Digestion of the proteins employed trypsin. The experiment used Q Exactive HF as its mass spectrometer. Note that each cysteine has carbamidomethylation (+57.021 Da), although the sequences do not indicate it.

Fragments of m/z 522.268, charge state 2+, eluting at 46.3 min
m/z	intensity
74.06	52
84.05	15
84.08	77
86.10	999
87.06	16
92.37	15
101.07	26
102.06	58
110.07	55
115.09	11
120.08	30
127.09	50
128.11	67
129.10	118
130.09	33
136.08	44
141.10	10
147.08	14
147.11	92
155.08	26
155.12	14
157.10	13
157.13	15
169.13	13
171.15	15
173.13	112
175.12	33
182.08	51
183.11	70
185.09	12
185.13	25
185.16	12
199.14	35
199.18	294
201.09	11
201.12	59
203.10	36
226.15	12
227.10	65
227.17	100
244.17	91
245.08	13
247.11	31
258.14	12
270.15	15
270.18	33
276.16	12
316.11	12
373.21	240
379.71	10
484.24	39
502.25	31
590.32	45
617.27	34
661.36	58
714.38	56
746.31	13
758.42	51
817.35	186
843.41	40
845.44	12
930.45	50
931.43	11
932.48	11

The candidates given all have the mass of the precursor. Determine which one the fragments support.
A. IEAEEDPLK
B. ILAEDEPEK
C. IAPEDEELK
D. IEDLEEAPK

Answer B: ILAEDEPEK.

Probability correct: 0.99
Labelled peaks:
86.10 → imm(L/I)
199.18 → a2
373.21 → y3
817.35 → y7
129.10 → y1-H2O
227.17 → b2
147.11 → y1
84.08 → imm(K-NH3)
227.10 → int EP
102.06 → imm(E)
930.45 → y8
484.24 → y4-H2O
617.27 → y5
130.09 → y1-NH3
502.25 → y4
185.13 → int LA
84.05 → imm(E-H2O)
157.13 → int LA-CO
245.08 → int ED
746.31 → y6
316.11 → int AED
258.14 → y2-H2O
276.16 → y2
201.09 → int AE